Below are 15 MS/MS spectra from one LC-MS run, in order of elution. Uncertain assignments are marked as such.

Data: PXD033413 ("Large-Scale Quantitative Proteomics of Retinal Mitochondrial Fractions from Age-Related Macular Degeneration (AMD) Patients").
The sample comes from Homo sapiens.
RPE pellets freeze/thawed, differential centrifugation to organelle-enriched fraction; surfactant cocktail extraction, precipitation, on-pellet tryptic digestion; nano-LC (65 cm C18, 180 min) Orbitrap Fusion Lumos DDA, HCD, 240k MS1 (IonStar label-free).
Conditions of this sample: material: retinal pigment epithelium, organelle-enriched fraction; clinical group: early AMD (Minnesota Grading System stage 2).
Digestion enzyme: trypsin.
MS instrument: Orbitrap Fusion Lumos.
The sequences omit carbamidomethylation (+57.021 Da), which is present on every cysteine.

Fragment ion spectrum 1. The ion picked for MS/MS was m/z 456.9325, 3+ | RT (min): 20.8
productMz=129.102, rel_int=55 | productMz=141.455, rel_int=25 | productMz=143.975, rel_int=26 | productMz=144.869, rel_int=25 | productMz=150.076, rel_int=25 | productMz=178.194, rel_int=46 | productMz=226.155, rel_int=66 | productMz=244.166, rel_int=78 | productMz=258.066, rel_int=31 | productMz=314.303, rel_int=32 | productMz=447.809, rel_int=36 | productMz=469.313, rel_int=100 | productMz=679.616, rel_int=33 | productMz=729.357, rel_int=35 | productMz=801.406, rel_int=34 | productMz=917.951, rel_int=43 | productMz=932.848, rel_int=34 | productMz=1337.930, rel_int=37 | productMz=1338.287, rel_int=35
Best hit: KGKPSSDTVPKPK
Confidence in the match: probable, 90%
Elemental formula: C60H105N17O19
Cleavages seen: 3 of 12
Order not fixed by the main ion series: K1-T8, P10-K11, P12-K13
Fragment ions: y1-H2O at 129.102, y2-H2O at 226.155, y2 at 244.166, y4 at 469.313, b8 at 801.406

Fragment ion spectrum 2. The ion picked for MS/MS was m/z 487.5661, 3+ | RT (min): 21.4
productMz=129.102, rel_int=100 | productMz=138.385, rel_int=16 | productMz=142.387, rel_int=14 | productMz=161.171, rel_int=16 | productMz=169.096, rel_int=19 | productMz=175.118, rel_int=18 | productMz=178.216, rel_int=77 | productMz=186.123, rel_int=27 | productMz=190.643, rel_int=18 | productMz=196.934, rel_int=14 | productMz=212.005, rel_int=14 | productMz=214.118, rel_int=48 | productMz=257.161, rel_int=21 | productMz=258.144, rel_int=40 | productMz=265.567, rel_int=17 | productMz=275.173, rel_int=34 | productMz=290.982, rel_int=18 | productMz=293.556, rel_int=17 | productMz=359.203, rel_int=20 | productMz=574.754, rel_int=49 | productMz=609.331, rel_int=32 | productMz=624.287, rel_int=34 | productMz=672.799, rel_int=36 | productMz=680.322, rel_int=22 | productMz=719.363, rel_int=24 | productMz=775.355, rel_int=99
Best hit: VNVDEKEEQDQK
Confidence in the match: probable, 90%
Elemental formula: C59H97N17O26
Cleavages seen: 3 of 11
Order not fixed by the main ion series: V1-N2, D4-D10, Q11-K12
Fragment ions: y1-H2O at 129.102, a2 at 186.123, b2 at 214.118, y2-H2O at 257.161, y2-NH3 at 258.144, y2 at 275.173, y9(2+) at 574.754, y10(2+) at 624.287, y11-NH3(2+) at 672.799

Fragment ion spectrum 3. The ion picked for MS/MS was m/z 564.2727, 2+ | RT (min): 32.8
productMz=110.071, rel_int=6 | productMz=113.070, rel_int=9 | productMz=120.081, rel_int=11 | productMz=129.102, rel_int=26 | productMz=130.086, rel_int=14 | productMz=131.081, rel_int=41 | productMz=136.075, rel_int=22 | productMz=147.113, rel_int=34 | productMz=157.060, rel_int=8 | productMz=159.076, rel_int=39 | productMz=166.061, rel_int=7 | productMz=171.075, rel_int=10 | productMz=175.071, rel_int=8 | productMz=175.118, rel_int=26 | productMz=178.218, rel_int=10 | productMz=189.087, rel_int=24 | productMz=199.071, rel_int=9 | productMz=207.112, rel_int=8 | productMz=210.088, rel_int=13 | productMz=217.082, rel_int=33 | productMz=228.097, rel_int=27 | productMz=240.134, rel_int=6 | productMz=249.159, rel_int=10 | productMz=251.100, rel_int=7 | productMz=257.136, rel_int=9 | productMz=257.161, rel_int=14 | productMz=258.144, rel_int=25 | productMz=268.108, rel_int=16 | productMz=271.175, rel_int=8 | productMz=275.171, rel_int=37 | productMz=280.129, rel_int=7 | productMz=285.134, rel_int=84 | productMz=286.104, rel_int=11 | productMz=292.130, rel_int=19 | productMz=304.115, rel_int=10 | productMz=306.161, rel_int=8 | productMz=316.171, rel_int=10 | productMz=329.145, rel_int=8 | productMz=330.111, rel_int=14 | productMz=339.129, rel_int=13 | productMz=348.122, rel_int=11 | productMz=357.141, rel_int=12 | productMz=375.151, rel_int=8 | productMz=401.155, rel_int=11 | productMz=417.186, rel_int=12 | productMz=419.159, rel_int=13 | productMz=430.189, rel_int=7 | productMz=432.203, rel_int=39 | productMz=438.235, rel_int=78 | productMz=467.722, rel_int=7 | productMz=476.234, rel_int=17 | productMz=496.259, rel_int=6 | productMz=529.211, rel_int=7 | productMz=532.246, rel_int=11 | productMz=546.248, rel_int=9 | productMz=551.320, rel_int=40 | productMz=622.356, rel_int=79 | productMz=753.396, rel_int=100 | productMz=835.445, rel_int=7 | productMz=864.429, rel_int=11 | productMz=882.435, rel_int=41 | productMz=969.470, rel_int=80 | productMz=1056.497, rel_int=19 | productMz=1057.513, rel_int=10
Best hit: ASSEMALYQK
Confidence in the match: confident, 99%
Elemental formula: C48H78N12O17S
Cleavages seen: 9 of 9
Order not fixed by the main ion series: none
Fragment ions: y1-H2O at 129.102, y1-NH3 at 130.086, a2 at 131.081, Imm-Y at 136.075, y1 at 147.113, int SS-H2O at 157.060, b2 at 159.076, int SS at 175.071, int SE-CO at 189.087, int SE-H2O at 199.071, int SE at 217.082, b3-H2O at 228.097, y2-H2O at 257.161, y2-NH3 at 258.144, y2 at 275.171, int SSE-H2O at 286.104, int YQ at 292.130, int SSE at 304.115, int MAL at 316.171, int SEM-H2O at 330.111, int SEM at 348.122, b4-H2O at 357.141, b4 at 375.151, int SEMA at 419.159, y3 at 438.235, y8-H2O(2+) at 476.234, y4 at 551.320, y5 at 622.356, y6 at 753.396, y7-H2O at 864.429, y7 at 882.435, y8 at 969.470, y9 at 1056.497

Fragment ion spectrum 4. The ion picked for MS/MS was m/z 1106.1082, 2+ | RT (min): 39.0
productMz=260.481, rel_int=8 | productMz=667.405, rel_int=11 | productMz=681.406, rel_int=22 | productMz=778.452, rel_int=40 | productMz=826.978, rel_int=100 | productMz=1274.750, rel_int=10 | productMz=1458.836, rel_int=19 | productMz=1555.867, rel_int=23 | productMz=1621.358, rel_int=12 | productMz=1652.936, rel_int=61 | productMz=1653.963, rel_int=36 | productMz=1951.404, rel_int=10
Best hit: ESVAATPPPSPSLPAKPKPPSR
Confidence in the match: possible, 60%
Fragment ions: y6 at 681.406, y15(2+) at 778.452, y16(2+) at 826.978, y12 at 1274.750, y14 at 1458.836, y15 at 1555.867, y16 at 1652.936

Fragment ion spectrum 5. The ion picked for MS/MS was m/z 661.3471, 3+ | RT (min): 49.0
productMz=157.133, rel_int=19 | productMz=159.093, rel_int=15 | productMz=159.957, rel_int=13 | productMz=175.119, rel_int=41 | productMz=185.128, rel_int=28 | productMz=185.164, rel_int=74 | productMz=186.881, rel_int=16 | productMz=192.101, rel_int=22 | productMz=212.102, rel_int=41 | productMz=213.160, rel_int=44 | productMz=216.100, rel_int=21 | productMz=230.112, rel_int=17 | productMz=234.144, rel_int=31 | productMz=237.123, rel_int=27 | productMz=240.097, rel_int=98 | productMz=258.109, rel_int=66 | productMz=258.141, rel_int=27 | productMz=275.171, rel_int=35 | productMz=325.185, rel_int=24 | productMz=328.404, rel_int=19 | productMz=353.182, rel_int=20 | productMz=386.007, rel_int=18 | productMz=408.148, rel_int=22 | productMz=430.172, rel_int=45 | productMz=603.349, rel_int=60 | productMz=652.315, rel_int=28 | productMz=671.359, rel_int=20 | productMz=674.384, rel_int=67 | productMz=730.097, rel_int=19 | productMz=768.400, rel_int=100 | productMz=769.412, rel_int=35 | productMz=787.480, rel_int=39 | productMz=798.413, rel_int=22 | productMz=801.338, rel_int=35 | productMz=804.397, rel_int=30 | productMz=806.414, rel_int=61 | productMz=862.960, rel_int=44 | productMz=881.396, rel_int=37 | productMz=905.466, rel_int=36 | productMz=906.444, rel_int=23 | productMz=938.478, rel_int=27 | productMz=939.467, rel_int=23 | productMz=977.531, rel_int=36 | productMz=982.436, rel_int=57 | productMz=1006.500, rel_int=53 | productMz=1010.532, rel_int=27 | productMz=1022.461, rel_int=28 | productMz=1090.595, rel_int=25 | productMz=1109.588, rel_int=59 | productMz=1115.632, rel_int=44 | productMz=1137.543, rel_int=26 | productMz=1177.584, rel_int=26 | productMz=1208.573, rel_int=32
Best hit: EQLSSANHSLQLASQIQK
Confidence in the match: probable, 90%
Elemental formula: C83H140N26O30
Cleavages seen: 7 of 17
Order not fixed by the main ion series: E1-Q2, S4-H8, S9-Q11, S14-I16, Q17-K18
Fragment ions: a2 at 230.112, b2-H2O at 240.097, b2 at 258.109, y2-NH3 at 258.141, y2 at 275.171, b3-H2O at 353.182, y5 at 603.349, y6 at 674.384, y7 at 787.480, y15(2+) at 806.414, y16(2+) at 862.960, y10 at 1115.632

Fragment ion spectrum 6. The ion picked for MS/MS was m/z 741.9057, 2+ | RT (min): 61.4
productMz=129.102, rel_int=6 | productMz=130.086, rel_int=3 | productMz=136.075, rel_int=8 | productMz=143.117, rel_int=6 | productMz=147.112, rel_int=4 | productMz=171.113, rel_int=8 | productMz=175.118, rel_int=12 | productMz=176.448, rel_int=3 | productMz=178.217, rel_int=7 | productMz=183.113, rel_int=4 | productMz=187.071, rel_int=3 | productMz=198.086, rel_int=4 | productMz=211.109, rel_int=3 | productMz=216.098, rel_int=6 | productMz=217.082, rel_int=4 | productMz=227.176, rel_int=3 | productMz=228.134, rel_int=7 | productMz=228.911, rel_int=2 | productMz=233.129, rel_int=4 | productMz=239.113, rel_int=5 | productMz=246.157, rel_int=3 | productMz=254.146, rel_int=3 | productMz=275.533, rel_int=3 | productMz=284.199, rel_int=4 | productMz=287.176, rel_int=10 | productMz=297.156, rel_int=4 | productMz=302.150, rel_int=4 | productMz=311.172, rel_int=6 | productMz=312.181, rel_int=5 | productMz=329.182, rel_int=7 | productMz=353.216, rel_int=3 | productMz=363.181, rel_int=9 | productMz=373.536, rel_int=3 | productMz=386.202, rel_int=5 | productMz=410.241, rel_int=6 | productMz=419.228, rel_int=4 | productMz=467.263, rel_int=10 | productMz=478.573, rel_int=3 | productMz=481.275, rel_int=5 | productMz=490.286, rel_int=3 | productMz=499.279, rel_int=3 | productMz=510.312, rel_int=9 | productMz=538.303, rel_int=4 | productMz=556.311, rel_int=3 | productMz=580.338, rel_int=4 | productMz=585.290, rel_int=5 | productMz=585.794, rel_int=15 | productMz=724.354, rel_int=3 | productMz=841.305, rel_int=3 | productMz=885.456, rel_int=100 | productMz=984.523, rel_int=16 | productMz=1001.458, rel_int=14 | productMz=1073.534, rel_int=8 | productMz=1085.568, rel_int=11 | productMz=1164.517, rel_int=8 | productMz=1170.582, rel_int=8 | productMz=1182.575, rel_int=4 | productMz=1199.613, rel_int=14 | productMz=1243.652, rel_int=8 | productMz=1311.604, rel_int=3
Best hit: AVINTVPYDVVHR
Confidence in the match: confident, 99%
Elemental formula: C67H107N19O19
Cleavages seen: 8 of 12
Order not fixed by the main ion series: A1-V2, P7-D9
Fragment ions: Imm-Y at 136.075, a2 at 143.117, b2 at 171.113, y1 at 175.118, int NT-H2O at 198.086, int NT at 216.098, int IN at 228.134, b3 at 284.199, int INT-H2O at 311.172, y2 at 312.181, int INT at 329.182, b5-H2O at 481.275, b5 at 499.279, y4 at 510.312, b6-H2O at 580.338, y7 at 885.456, y8 at 984.523, y9 at 1085.568, y10-NH3 at 1182.575, y10 at 1199.613

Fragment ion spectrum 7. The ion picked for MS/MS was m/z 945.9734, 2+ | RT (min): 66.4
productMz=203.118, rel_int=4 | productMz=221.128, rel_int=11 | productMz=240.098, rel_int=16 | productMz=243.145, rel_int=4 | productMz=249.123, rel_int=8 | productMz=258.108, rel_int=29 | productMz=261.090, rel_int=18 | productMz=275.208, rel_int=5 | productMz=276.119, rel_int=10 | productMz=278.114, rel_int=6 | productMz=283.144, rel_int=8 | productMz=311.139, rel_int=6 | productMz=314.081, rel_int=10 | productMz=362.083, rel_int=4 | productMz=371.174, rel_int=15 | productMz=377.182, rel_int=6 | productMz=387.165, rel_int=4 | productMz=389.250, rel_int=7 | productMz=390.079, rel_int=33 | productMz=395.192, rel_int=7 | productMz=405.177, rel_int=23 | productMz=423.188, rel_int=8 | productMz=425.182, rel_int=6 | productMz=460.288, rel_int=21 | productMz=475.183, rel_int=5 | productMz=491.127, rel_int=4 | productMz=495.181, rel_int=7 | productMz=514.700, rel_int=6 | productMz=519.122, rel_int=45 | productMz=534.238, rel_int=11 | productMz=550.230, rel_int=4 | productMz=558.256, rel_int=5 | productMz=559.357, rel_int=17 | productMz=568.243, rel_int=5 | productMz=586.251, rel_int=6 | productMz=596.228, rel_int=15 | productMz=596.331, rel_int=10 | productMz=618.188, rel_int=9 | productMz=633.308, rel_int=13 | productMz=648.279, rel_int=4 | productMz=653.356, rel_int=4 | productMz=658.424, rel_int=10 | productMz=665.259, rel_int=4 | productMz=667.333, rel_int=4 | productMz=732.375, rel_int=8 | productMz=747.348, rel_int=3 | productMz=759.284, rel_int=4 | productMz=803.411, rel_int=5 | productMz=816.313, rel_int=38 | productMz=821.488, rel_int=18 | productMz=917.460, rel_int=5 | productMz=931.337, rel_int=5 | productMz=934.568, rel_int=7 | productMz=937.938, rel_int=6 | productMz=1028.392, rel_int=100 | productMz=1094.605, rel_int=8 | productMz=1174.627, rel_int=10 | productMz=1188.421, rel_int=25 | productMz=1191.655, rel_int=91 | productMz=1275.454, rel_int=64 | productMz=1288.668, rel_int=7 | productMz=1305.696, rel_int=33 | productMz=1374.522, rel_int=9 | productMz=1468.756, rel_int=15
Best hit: SSTFYNPCIYVVANKK
Confidence in the match: confident, 99%
Elemental formula: C86H131N21O25S
Cleavages seen: 12 of 15
Order not fixed by the main ion series: S1-T3
Fragment ions: b3-H2O at 258.108, y2 at 275.208, b3 at 276.119, int PCI at 371.174, y3 at 389.250, a4 at 395.192, b4-H2O at 405.177, b4 at 423.188, int FYN at 425.182, y4 at 460.288, int PCIY at 534.238, a5 at 558.256, y5 at 559.357, b5-H2O at 568.243, b5 at 586.251, y10(2+) at 596.331, int PCIYV at 633.308, y11(2+) at 653.356, y6 at 658.424, int PCIYVV at 732.375, y7 at 821.488, y8 at 934.568, y9 at 1094.605, y10-NH3 at 1174.627, y10 at 1191.655, y11-NH3 at 1288.668, y11 at 1305.696, y12 at 1468.756

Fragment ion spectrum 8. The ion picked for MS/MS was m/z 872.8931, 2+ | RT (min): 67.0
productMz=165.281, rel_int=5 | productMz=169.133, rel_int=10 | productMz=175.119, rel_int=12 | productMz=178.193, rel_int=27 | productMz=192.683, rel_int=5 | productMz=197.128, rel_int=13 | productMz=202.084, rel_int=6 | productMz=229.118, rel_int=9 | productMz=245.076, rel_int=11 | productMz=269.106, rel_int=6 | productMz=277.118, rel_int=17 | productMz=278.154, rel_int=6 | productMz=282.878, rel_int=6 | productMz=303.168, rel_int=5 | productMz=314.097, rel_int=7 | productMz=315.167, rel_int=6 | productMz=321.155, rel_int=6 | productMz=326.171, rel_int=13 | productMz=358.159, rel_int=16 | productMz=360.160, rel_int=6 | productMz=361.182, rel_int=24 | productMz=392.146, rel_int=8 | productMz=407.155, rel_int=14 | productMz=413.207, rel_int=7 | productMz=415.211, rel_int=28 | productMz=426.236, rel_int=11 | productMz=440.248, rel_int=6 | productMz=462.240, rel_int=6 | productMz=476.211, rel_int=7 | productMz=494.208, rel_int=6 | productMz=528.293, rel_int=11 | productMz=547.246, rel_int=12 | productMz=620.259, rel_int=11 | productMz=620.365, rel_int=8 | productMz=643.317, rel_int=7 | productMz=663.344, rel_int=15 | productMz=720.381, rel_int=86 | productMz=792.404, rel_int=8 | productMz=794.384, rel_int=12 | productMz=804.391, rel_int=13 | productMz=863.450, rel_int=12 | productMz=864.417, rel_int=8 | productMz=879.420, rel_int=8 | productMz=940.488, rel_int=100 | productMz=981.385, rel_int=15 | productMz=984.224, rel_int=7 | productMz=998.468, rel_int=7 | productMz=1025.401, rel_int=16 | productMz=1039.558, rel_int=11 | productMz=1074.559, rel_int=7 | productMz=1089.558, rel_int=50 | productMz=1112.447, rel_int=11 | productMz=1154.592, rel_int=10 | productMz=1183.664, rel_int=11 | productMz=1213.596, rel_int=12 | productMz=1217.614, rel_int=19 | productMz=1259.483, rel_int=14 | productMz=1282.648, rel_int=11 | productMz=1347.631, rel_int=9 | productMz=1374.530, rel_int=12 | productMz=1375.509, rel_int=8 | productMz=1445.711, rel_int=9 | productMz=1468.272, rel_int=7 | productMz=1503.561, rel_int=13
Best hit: DSEAESKYDPPFGFR
Confidence in the match: probable, 90%
Elemental formula: C78H109N19O27
Cleavages seen: 4 of 14
Order not fixed by the main ion series: D1-E5, S6-K7, Y8-D9, P10-F14
Fragment ions: y1 at 175.119, b3-H2O at 314.097, y6 at 720.381, y8 at 998.468, b9 at 1025.401, y10 at 1213.596

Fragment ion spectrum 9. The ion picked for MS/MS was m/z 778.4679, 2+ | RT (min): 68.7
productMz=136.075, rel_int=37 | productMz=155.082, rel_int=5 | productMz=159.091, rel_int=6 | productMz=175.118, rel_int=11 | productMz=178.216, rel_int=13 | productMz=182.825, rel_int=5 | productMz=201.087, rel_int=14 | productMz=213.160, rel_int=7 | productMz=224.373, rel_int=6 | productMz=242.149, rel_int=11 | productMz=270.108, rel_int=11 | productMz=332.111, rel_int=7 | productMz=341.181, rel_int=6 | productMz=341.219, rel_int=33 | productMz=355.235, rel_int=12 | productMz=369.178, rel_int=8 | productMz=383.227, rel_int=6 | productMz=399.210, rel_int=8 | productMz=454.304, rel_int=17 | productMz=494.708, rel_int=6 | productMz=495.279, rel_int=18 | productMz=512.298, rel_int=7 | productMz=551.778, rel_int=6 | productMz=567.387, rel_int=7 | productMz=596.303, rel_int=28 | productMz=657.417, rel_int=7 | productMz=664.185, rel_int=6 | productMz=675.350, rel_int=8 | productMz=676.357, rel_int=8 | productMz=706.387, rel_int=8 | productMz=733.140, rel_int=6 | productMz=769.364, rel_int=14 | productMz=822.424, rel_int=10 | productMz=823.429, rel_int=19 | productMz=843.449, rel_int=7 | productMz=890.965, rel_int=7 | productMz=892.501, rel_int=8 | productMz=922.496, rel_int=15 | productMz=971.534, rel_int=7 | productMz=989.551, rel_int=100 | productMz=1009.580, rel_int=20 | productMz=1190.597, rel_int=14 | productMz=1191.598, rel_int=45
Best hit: VLQLLPPGQVQVHK
Confidence in the match: probable, 90%
Elemental formula: C72H122N20O18
Cleavages seen: 5 of 13
Order not fixed by the main ion series: V1-L2, P7-K14
Fragment ions: b2 at 213.160, b3 at 341.219, int LQL at 355.235, b4 at 454.304, y9(2+) at 495.279, b5 at 567.387, y8 at 892.501, y9 at 989.551

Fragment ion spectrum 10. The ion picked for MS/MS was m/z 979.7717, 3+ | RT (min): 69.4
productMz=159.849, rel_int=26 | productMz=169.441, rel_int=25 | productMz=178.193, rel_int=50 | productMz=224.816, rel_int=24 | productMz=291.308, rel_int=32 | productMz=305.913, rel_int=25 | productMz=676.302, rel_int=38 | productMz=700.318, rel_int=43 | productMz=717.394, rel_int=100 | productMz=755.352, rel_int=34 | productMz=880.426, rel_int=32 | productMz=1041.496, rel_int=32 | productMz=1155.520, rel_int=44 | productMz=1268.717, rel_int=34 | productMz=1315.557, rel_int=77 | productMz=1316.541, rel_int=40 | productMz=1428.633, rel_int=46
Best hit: ENHYRPPGSPTCLLCDCYPTGSLSR
Confidence in the match: possible, 60%
Fragment ions: b5 at 700.318, y7 at 717.394, b13(2+) at 755.352, y10 at 1155.520, y11 at 1315.557, y12 at 1428.633

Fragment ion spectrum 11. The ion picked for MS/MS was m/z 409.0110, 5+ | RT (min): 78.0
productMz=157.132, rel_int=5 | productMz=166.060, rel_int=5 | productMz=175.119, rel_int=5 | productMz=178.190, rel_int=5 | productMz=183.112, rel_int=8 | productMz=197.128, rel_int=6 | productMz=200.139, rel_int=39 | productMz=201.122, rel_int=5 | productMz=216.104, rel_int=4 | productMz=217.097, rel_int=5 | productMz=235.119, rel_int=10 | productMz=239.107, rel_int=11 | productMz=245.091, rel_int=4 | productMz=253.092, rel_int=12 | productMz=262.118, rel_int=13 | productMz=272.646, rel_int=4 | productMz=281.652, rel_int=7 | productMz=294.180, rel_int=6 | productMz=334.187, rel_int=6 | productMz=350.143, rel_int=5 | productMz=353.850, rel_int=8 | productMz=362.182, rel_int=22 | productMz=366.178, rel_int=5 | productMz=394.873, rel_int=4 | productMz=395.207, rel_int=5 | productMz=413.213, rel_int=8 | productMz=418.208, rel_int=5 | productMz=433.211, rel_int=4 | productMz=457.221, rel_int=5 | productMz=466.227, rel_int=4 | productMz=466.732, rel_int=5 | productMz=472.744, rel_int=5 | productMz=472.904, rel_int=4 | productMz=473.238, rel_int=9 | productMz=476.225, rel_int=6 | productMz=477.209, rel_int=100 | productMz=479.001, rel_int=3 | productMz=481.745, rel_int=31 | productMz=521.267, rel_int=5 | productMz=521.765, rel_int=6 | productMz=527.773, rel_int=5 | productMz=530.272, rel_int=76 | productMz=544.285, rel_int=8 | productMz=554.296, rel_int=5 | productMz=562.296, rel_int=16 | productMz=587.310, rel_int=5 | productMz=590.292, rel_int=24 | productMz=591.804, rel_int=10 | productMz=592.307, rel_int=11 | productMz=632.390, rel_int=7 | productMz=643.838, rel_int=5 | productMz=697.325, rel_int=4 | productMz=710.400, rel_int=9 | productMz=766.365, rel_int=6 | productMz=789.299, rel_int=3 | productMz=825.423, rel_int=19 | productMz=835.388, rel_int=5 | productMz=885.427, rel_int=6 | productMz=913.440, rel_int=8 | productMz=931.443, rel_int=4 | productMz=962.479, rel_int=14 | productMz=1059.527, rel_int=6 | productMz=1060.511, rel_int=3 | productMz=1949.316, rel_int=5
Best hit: ELHDLFNLPHDRPYFK
Confidence in the match: probable, 90%
Elemental formula: C96H137N25O25
Cleavages seen: 7 of 15
Order not fixed by the main ion series: E1-F6, N7-L8, P13-Y14, F15-K16
Fragment ions: int PH at 235.119, b4-H2O(2+) at 239.107, int HD at 253.092, int FN at 262.118, y2 at 294.180, int PHD at 350.143, y8(3+) at 353.850, b3-H2O at 362.182, int LHD at 366.178, y6(2+) at 413.213, y7-H2O(2+) at 472.744, y7-NH3(2+) at 473.238, b4-H2O at 477.209, y7(2+) at 481.745, y8-H2O(2+) at 521.267, y8-H2O(2+) isotope at 521.765, y8(2+) at 530.272, y4 at 554.296, b5-H2O at 590.292, y10(2+) at 643.838, y5 at 710.400, int PHDRPY at 766.365, y6 at 825.423, y7 at 962.479, y8 at 1059.527

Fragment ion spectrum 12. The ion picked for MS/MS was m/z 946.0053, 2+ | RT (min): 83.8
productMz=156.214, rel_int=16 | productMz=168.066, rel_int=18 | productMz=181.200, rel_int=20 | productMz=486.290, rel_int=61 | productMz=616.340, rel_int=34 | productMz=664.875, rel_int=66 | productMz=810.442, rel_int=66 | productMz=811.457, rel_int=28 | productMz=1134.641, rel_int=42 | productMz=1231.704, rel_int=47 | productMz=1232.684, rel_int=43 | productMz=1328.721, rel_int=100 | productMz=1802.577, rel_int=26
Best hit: LFGASSPPPGAVPSGPPLSR
Confidence in the match: possible, 60%
Fragment ions: y13(2+) at 616.340, y14(2+) at 664.875, y8 at 810.442, y12 at 1134.641, y13 at 1231.704, y14 at 1328.721

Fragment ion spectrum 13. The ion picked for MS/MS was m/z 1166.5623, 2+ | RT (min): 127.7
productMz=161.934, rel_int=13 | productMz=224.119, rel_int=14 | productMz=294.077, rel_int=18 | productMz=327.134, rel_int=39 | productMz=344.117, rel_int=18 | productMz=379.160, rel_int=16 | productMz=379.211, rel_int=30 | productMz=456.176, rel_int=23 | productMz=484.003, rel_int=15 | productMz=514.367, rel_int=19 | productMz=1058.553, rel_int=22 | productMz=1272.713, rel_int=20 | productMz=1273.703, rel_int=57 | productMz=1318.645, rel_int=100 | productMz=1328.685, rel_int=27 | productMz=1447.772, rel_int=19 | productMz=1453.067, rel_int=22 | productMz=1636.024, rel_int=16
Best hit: YYEISTEKPYLSYLMEFR
Confidence in the match: possible, 60%
Fragment ions: b2 at 327.134, b3 at 456.176, y8 at 1058.553, y10 at 1318.645

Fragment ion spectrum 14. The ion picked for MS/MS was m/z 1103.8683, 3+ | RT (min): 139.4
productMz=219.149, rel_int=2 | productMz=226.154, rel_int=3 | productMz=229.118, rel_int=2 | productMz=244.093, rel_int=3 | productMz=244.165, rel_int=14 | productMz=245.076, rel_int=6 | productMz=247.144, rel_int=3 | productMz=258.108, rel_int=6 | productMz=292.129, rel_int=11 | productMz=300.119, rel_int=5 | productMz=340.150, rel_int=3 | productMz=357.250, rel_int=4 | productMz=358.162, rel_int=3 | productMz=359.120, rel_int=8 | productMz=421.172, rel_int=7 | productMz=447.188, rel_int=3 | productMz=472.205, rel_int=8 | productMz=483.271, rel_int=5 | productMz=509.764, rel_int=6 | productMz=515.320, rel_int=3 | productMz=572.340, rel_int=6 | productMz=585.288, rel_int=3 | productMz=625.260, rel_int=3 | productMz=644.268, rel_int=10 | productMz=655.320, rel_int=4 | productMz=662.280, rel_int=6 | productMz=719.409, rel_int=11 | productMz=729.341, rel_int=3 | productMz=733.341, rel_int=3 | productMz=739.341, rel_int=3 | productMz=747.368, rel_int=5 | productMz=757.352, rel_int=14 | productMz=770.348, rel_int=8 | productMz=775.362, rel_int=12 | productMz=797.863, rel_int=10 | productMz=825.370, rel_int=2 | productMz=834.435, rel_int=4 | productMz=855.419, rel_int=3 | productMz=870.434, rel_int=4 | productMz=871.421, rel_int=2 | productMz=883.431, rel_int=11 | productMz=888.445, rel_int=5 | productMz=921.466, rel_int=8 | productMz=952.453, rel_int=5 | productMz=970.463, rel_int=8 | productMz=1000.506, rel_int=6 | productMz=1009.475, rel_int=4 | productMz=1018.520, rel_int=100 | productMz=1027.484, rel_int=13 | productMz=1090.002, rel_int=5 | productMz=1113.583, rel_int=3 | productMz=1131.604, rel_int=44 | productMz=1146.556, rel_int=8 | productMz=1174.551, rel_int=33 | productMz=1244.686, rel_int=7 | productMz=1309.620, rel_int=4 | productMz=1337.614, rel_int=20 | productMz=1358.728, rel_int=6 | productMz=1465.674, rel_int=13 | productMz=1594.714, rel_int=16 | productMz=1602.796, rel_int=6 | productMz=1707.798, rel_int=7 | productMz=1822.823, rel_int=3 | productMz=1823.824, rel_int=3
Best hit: VFVHGDDLSGFYQEIDENILPSDFGGTLPK
Confidence in the match: confident, 99%
Elemental formula: C151H221N35O49
Cleavages seen: 24 of 29
Order not fixed by the main ion series: V1-F2, V3-H4, G5-D6, G26-T27, P29-K30
Fragment ions: a2 at 219.149, y2-H2O at 226.154, int DL at 229.118, int EN at 244.093, y2 at 244.165, int DE at 245.076, b2 at 247.144, int QE at 258.108, int YQ at 292.129, int PSD at 300.119, int EID-H2O at 340.150, y3 at 357.250, int EID at 358.162, int DEN at 359.120, int YQE at 421.172, int PSDF at 447.188, int IDEN at 472.205, b4 at 483.271, y10(2+) at 509.764, y5 at 515.320, y6 at 572.340, b6 at 655.320, y7 at 719.409, b13(2+) at 733.341, b7 at 770.348, b14(2+) at 797.863, y8 at 834.435, b8 at 883.431, y9 at 921.466, b9-H2O at 952.453, b9 at 970.463, y10-H2O at 1000.506, b10-H2O at 1009.475, y10 at 1018.520, b10 at 1027.484, b19(2+) at 1090.002, y11 at 1131.604, a11 at 1146.556, b11 at 1174.551, y12 at 1244.686, a12 at 1309.620, b12 at 1337.614, y13 at 1358.728, b13 at 1465.674, b14 at 1594.714, y15 at 1602.796, b15 at 1707.798, b16 at 1822.823, b16 isotope at 1823.824

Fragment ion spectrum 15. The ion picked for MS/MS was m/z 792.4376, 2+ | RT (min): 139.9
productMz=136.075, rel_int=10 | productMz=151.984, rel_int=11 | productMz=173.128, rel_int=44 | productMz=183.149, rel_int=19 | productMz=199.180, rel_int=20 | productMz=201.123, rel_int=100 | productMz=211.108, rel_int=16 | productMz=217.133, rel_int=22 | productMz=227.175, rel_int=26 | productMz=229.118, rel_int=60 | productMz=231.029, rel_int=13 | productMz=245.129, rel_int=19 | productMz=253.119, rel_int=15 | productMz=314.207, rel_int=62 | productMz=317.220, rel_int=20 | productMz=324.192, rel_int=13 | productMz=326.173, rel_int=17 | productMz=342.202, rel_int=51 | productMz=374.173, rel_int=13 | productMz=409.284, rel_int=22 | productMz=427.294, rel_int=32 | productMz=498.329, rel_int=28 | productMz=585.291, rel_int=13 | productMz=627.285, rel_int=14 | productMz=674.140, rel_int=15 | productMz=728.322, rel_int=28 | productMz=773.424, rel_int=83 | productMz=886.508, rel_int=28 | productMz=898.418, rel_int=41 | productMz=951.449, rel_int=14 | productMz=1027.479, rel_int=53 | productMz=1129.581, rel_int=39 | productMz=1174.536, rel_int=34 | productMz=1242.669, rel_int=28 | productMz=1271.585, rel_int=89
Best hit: EVIIDQLPDLMGLK
Confidence in the match: probable, 90%
Elemental formula: C71H122N16O22S
Cleavages seen: 6 of 13
Order not fixed by the main ion series: E1-V2, D5-Q6, P8-M11, G12-K14
Fragment ions: int II-CO at 199.180, a2 at 201.123, b2-H2O at 211.108, int II at 227.175, b2 at 229.118, a3 at 314.207, y3 at 317.220, b3-H2O at 324.192, int LPD at 326.173, b3 at 342.202, y7 at 773.424, y8 at 886.508, y10 at 1129.581, y11 at 1242.669